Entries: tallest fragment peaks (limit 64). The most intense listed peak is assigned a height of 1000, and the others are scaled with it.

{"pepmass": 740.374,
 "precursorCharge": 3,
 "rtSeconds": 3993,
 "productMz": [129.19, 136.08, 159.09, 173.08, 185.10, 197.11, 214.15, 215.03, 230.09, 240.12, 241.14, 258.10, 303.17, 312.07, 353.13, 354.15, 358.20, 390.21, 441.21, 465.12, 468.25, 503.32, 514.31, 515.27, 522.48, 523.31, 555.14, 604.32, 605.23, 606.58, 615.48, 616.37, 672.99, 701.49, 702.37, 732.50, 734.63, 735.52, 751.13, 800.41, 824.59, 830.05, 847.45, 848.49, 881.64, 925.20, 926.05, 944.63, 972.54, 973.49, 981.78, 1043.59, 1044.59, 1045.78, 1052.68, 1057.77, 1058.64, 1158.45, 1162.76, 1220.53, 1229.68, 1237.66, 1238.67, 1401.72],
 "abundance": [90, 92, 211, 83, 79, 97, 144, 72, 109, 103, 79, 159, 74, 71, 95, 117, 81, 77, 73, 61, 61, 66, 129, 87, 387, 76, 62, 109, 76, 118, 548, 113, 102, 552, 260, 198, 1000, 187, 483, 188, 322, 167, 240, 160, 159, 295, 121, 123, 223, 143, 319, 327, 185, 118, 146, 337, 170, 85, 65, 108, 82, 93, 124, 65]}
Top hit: QELSNFVGDWPVDKTISQR
Estimated probability: 99%
Mods: none
Formula: C98H151N27O32
Monoisotopic mass: 2218.1018 Da
Share of listed intensity explained: 67%
Bond coverage: 15 of 18
Protein: NEDD4-binding protein 2-like 2 (N4bp2, F8VQG7)
Location: 701-719
Protein's organism: Mus musculus
Marked peaks: immonium W (159.09), a2 (230.09), b2-H2O (240.12), b2 (258.10), y2 (303.17), b3-H2O (353.13), b3-NH3 (354.15), y3 (390.21), b4-NH3 (441.21), y12^3+ (468.25), y4 (503.32), y9^2+ (522.48), b5-NH3 (555.14), y5 (604.32), y10-H2O^2+ (606.58), y10^2+ (615.48), y11^2+ (672.99), y12^2+ (701.49), y6 (732.50), prec-H2O^3+ (734.63), y13^2+ (751.13), b7-H2O (800.41), y14^2+ (824.59), y7 (847.45), y7 M+1 (848.49), y15^2+ (881.64), y16^2+ (925.20), y17-H2O^2+ or b9-H2O (972.54), y17^2+ (981.78), y9 (1043.59), y9 M+1 (1044.59), b10-H2O (1158.45), y10 (1229.68), y12 (1401.72)

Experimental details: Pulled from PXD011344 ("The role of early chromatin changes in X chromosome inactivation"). Sample: Mus musculus. Experimental condition: strain: TX1072 female embryonic stem cell line or derived clone; material: embryonic stem cell nuclear extract; extract: anti-FLAG immunoprecipitation, on-bead digest. Digested with trypsin. Spectra were recorded on Orbitrap Fusion using HCD fragmentation. The fragment scans are low resolution (about ±0.5 m/z).